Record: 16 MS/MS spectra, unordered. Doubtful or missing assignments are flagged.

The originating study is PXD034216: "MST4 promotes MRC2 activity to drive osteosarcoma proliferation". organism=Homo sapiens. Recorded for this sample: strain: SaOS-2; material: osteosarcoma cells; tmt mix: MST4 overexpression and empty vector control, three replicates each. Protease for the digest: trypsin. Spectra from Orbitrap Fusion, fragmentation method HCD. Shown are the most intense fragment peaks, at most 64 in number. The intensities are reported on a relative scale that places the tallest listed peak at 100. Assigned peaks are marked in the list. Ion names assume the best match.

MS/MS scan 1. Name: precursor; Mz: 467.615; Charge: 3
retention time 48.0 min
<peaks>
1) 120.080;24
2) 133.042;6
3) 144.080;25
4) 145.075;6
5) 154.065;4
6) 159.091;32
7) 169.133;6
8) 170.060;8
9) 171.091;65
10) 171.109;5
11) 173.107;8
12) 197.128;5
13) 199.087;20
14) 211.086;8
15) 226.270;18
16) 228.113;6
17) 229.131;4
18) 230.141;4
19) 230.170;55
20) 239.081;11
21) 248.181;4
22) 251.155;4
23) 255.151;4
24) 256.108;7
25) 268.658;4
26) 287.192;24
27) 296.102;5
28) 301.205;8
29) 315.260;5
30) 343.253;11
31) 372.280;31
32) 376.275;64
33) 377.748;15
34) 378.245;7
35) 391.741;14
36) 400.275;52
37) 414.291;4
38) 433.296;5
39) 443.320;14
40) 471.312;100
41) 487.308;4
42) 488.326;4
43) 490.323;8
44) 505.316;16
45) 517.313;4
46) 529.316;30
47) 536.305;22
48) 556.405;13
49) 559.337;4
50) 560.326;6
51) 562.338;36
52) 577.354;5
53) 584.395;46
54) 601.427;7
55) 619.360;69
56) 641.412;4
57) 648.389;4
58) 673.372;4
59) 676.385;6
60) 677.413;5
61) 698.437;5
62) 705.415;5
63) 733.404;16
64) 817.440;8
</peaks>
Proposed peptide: none found
Observed mass: 1399.823 Da

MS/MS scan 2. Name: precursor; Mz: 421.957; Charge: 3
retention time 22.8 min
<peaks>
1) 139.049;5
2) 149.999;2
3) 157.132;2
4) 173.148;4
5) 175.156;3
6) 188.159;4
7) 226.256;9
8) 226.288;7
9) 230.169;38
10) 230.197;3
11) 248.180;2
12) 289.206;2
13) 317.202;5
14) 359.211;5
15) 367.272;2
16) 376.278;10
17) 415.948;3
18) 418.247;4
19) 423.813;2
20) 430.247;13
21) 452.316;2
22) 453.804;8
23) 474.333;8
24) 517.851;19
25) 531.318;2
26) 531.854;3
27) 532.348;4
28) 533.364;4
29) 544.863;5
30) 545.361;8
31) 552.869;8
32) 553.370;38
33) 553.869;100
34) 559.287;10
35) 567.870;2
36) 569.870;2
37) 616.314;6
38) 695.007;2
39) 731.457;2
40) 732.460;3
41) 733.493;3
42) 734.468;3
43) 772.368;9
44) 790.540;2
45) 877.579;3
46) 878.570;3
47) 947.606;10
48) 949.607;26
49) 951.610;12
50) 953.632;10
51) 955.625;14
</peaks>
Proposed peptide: unassigned
Observed mass: 1262.849 Da

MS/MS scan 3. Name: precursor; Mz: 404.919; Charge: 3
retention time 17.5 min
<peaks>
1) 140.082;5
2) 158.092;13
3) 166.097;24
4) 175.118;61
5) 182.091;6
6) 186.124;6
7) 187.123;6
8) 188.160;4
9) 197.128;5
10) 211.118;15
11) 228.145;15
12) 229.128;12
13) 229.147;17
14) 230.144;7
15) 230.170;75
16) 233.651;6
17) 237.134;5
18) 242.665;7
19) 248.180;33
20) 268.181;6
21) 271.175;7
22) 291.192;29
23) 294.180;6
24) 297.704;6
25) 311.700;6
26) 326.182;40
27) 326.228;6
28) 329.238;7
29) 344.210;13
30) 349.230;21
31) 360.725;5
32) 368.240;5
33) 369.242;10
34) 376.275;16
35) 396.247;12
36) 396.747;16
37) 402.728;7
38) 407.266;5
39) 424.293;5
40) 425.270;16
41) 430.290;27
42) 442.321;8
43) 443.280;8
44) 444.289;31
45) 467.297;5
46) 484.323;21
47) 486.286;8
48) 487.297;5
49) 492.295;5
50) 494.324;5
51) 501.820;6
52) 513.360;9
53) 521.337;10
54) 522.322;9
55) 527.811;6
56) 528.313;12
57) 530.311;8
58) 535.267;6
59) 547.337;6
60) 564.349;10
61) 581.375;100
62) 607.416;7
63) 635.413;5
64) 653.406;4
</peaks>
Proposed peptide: not identified
Observed mass: 1211.735 Da

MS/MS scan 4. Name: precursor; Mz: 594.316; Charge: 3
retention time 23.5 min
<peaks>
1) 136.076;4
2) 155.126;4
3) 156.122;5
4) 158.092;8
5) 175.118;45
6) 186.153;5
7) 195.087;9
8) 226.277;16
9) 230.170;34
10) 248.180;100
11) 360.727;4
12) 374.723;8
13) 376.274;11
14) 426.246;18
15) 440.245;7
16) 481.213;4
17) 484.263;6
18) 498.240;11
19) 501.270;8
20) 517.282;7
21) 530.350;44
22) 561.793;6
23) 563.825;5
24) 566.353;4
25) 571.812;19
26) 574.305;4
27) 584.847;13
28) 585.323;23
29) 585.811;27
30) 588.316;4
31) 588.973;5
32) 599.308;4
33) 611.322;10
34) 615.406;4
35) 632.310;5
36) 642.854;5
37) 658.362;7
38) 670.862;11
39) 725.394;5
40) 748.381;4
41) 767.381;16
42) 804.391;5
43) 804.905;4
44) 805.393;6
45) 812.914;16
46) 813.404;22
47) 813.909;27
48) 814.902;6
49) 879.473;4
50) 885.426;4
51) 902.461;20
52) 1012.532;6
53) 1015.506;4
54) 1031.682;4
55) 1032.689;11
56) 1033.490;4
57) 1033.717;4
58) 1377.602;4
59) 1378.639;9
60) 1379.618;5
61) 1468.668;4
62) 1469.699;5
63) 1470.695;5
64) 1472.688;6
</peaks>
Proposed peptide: none found
Observed mass: 1779.926 Da

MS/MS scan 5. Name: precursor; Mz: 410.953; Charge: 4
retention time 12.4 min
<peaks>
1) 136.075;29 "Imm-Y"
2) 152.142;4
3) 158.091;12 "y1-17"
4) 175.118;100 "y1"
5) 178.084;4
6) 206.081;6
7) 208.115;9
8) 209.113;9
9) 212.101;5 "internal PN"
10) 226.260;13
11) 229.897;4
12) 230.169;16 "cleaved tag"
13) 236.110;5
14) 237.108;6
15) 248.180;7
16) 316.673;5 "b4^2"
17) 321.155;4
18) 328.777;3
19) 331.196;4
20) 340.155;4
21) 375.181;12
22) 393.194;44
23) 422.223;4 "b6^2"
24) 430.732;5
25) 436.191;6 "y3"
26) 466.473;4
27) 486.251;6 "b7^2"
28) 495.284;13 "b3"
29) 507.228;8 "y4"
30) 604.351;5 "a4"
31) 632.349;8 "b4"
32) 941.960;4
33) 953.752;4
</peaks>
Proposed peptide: (tmt)-AGHHPNQYATC(cam)R (confidence 0.95)
Elemental formula: C66[13C]4H106N23[15N]O20S
Monoisotopic mass: 1639.7840 Da
Protein's organism: Homo sapiens
Observed mass: 1639.783 Da

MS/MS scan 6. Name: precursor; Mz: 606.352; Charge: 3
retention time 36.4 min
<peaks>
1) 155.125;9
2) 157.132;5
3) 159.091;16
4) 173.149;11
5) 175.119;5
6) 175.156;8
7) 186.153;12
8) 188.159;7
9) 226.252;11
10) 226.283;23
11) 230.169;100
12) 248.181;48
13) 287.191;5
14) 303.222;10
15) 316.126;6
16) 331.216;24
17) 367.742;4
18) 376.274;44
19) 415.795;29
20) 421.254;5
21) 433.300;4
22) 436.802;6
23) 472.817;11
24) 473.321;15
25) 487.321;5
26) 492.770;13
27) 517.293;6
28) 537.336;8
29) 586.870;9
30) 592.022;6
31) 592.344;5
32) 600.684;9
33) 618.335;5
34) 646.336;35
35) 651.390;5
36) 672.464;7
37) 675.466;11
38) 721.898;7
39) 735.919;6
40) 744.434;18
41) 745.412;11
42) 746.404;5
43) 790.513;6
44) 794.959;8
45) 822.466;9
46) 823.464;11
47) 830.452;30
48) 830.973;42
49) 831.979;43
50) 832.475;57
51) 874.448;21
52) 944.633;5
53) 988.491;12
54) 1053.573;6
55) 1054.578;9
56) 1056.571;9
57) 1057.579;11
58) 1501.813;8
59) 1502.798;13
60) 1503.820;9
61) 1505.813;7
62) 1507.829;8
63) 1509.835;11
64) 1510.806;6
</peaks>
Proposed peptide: none found
Observed mass: 1816.034 Da

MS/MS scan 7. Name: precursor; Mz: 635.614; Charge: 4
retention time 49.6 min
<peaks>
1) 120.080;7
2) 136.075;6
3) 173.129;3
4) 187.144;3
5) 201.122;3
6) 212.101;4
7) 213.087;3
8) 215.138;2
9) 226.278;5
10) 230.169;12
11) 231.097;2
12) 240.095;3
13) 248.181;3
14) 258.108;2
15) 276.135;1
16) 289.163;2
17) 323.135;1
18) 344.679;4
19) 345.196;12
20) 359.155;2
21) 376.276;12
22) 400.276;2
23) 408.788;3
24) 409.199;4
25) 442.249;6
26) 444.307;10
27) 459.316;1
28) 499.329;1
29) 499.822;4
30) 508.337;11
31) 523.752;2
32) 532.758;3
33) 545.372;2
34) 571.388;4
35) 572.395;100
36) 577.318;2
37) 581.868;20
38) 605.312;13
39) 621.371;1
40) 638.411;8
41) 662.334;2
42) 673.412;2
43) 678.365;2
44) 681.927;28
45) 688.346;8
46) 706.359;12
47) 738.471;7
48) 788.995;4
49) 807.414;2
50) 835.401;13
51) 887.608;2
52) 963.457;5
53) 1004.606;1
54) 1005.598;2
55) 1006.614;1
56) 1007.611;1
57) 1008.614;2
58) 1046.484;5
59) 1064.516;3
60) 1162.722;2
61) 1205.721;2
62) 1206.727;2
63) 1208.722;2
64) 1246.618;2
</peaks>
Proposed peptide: no confident match
Observed mass: 2538.427 Da

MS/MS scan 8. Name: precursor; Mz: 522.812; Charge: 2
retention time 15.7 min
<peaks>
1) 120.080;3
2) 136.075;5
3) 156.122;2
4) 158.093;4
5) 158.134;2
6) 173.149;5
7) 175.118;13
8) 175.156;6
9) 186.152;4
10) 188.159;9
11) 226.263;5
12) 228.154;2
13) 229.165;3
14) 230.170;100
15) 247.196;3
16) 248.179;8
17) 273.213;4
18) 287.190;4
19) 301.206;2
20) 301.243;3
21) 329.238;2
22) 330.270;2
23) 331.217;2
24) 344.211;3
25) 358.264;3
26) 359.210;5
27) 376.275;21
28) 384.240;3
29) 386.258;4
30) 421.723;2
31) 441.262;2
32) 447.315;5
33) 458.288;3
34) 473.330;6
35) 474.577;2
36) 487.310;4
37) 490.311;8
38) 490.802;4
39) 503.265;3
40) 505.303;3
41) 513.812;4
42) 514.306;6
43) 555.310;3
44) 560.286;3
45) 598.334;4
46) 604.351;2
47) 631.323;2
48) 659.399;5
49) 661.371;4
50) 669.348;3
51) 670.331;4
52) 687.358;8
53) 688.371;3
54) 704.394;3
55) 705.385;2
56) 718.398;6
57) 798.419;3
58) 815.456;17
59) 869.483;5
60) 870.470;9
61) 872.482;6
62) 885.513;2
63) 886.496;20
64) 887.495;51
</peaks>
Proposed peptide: unknown
Observed mass: 1043.609 Da

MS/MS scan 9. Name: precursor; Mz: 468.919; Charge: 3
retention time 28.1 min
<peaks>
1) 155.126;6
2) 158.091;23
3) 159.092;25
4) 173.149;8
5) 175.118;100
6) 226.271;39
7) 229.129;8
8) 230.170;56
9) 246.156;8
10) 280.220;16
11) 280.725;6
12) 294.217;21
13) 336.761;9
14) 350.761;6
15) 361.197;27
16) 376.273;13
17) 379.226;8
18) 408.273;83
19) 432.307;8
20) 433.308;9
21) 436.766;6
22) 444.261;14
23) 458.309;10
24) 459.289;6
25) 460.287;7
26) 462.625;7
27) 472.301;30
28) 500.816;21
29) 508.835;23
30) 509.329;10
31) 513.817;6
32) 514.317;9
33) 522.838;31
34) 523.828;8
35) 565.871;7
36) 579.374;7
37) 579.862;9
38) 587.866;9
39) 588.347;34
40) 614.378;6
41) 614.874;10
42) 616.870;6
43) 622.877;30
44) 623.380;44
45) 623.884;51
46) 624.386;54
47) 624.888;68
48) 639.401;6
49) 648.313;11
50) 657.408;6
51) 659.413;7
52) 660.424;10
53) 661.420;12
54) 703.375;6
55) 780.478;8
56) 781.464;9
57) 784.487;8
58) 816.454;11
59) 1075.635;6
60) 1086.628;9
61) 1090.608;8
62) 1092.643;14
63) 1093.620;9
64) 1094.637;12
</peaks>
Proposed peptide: no confident match
Observed mass: 1403.735 Da

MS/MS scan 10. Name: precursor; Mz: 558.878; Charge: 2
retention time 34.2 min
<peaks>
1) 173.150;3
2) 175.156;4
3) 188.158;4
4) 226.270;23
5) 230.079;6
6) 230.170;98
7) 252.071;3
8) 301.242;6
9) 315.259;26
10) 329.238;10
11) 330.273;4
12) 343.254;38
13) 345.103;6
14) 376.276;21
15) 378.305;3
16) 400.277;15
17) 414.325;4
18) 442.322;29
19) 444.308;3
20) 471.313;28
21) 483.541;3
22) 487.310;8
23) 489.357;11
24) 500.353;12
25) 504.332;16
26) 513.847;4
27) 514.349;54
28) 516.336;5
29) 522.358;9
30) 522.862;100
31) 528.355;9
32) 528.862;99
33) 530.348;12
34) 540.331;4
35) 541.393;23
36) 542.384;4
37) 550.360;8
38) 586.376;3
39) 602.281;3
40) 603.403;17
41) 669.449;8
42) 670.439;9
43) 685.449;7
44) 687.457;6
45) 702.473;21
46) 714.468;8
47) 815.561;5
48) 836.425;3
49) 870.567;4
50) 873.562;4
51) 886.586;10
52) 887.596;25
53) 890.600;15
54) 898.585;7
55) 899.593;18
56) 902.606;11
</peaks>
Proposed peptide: unidentified
Observed mass: 1115.741 Da

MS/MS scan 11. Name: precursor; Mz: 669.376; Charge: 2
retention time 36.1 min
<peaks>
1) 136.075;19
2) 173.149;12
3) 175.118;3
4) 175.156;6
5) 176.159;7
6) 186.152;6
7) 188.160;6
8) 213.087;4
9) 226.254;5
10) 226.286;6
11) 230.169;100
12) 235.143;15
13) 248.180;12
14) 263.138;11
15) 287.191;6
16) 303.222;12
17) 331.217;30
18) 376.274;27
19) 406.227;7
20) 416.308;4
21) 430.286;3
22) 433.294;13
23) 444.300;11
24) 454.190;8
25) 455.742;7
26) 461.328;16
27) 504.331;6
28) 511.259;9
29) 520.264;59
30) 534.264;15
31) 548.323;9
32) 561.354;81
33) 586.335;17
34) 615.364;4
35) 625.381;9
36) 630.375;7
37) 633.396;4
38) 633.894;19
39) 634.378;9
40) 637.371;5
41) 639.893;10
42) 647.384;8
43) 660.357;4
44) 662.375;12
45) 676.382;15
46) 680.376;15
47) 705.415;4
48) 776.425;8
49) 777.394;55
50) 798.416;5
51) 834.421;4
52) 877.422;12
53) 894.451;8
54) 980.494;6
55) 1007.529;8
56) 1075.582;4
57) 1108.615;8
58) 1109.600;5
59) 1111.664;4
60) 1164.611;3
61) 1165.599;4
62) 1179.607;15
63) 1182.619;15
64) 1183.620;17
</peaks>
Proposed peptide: unidentified
Observed mass: 1336.737 Da

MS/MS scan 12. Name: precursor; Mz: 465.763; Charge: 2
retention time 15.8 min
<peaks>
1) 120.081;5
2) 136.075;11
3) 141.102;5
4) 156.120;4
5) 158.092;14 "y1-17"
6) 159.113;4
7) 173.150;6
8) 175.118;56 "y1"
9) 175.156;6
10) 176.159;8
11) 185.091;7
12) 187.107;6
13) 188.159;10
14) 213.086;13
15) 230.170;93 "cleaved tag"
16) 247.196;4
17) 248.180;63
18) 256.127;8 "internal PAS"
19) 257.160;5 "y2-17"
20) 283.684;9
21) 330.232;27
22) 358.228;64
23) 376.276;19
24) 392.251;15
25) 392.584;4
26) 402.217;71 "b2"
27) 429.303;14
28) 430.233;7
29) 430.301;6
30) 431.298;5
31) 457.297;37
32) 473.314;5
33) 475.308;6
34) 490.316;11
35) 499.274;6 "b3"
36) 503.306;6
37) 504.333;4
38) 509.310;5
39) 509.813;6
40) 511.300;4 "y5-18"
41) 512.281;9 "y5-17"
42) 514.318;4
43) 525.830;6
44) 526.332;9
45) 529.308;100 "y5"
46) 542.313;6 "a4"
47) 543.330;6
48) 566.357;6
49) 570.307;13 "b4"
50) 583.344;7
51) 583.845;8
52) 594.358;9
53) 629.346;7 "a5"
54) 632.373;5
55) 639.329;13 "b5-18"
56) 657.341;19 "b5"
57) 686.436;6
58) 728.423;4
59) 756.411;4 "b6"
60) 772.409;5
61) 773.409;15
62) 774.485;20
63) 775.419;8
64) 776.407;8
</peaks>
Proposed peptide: (tmt)-GDPASVR (confidence 0.60)
Observed mass: 929.511 Da

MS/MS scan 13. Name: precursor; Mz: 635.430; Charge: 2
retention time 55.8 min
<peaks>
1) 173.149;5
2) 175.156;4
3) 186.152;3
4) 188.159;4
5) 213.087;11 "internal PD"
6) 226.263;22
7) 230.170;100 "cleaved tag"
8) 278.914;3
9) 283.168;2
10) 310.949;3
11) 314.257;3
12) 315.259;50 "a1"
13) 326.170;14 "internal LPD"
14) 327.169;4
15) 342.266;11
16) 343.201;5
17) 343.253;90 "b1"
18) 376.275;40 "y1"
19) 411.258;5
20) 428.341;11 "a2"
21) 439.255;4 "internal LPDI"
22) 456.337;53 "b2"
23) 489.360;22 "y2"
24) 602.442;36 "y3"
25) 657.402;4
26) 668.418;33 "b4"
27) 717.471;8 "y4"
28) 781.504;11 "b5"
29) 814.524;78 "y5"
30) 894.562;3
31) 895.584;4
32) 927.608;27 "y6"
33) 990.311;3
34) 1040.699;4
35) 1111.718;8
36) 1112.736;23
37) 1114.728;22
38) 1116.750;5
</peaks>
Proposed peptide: (tmt)-ILPDILK(tmt) (confidence 0.90)
Elemental formula: C55[13C]8H110N10[15N]2O14
Monoisotopic mass: 1268.8474 Da
Protein's organism: Homo sapiens
Observed mass: 1268.845 Da

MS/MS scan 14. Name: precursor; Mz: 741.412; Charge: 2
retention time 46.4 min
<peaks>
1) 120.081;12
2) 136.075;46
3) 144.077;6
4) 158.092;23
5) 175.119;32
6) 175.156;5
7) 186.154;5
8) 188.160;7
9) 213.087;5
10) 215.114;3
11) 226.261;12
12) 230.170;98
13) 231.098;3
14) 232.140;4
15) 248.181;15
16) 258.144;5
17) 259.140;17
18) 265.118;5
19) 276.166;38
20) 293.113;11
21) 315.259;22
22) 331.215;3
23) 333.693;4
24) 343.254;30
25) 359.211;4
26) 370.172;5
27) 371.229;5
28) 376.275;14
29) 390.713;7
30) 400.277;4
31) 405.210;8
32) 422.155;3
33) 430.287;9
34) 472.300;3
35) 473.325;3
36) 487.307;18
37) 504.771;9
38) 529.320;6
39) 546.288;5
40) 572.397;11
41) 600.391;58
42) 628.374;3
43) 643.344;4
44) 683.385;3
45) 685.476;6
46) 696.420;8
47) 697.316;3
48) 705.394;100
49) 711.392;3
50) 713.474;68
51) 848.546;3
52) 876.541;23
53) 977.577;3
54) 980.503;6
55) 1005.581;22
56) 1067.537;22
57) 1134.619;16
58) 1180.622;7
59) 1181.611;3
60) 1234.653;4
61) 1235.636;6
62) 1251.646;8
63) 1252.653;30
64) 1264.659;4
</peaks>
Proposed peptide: not identified
Observed mass: 1480.809 Da

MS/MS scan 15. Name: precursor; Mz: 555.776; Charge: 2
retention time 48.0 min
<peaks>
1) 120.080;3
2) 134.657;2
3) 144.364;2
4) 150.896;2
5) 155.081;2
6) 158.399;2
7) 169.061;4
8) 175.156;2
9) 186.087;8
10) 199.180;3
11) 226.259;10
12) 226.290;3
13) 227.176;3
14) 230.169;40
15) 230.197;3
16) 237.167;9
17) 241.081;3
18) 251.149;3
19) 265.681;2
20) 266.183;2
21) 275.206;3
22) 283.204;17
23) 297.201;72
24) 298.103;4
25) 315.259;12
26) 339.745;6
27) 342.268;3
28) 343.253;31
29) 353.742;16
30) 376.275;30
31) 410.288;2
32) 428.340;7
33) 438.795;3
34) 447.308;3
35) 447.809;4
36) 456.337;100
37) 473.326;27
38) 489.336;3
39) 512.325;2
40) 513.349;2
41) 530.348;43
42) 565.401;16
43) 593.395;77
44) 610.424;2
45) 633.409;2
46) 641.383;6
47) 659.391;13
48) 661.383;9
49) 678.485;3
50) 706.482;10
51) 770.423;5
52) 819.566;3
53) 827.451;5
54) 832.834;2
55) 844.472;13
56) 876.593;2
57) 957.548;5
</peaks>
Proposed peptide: not identified
Observed mass: 1109.537 Da

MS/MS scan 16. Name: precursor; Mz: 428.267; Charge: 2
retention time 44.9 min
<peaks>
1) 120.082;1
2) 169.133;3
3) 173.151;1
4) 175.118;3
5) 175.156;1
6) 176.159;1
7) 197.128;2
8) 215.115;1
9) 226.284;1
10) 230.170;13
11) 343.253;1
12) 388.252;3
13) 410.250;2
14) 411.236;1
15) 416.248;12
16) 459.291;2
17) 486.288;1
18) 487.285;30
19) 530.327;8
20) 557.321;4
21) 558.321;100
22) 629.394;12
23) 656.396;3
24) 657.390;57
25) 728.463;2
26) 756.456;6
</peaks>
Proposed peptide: unassigned
Observed mass: 854.519 Da